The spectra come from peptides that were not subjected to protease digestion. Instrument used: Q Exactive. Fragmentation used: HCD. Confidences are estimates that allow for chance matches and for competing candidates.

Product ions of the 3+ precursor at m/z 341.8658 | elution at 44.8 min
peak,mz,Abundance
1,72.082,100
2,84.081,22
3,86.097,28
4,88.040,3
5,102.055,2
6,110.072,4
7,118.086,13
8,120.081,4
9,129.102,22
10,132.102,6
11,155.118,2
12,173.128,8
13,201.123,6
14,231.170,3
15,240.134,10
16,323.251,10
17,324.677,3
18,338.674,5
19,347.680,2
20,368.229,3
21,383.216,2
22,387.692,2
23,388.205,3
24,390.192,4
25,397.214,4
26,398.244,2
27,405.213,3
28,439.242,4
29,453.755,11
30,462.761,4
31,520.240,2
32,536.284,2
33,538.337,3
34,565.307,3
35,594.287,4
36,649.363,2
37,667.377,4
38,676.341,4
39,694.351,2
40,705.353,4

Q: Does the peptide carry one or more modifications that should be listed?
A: No, nothing to report.

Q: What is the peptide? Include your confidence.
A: VEKEGIHVL
Certainty: high

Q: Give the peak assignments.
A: 72.082: V immonium | 86.097: L/I immonium | 84.081: K-NH3 immonium | 453.755: y8-H2O(2+) | 132.102: y1 | 201.123: a2 | 110.072: H immonium | 397.214: b7(2+) | 462.761: y8(2+) | 667.377: y6 | 231.170: y2 | 388.205: b7-H2O(2+) | 368.229: y3 | 538.337: y5 | 102.055: E immonium | 649.363: y6-H2O | 398.244: y7(2+)

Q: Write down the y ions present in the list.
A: y1, y2, y3, y5, y6, y7 and y8.

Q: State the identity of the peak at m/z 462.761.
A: Peak m/z 462.761 -> y8(2+): the last 8 residues (EKEGIHVL), charge 2+.

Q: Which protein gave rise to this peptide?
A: Protein tyrosine phosphatase type IVA 1 (PTP4A1, Q93096), residues 58 to 66 (not unique: other genes encoding it, 1).